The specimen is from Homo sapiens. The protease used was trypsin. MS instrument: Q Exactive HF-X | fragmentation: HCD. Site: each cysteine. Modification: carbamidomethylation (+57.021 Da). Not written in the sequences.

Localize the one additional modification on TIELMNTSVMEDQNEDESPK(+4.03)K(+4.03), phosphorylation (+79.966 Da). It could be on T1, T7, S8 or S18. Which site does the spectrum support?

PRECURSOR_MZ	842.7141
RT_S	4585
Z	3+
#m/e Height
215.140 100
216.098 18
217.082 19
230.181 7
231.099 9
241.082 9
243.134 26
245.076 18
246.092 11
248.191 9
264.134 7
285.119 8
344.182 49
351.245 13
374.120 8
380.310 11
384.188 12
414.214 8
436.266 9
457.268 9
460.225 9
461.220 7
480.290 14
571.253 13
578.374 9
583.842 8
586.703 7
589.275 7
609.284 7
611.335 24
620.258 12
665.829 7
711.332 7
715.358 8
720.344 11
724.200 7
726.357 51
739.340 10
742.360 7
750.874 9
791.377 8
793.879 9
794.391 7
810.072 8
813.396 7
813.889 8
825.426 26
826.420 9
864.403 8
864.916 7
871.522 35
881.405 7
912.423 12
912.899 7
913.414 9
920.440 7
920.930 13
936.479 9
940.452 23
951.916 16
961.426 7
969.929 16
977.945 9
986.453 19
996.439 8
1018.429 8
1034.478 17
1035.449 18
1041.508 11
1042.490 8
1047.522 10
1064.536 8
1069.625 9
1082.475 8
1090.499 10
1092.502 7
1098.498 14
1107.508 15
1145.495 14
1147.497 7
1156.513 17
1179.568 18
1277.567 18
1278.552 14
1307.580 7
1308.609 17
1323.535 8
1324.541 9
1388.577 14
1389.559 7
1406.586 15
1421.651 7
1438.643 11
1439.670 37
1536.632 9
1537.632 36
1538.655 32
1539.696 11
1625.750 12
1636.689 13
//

y8 at 1034.478, y10 at 1277.567 and y12 at 1537.632 can be matched with the modification on S18, but not with it on S8. The modification must be on S18, not on T7, to fit y8 at 1034.478, y10 at 1277.567 and y12 at 1537.632. S18 fits b2 at 215.140, b3 at 344.182 and y12 at 1537.632; the alternative, T1, fails to. Modification site S18, peptide TIELMNTSVMEDQNEDES(+79.97)PK(+4.03)K(+4.03).

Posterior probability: 98%
Explained peaks: 215.14 -> b2; 216.10 -> internal-NT; 217.08 -> internal-ED-CO; 230.18 -> internal-PK(+4.03); 243.13 -> internal-IE; 245.08 -> internal-ED; 246.09 -> internal-MN; 344.18 -> b3; 374.12 -> internal-EDE; 380.31 -> y3; 457.27 -> b4; 460.23 -> internal-LMNT; 578.37 -> y5-H3PO4; 720.34 -> y12-H3PO4(2+); 791.38 -> y6; 813.40 -> y14-H3PO4(2+); 912.90 -> y15(2+); 920.44 -> y7; 920.93 -> y16-H3PO4(2+); 936.48 -> y8-H3PO4; 969.93 -> y16(2+); 986.45 -> y17-H3PO4(2+); 1034.48 -> y8; 1035.45 -> y17(2+); 1064.54 -> y9-H3PO4; 1107.51 -> y19-H3PO4(2+); 1145.50 -> y9-NH3; 1147.50 -> y19-H2O(2+); 1156.51 -> y19(2+); 1179.57 -> y10-H3PO4; 1277.57 -> y10; 1308.61 -> y11-H3PO4; 1388.58 -> y11-H2O; 1389.56 -> y11-NH3; 1406.59 -> y11; 1439.67 -> y12-H3PO4; 1537.63 -> y12; 1625.75 -> y14-H3PO4; 1636.69 -> y13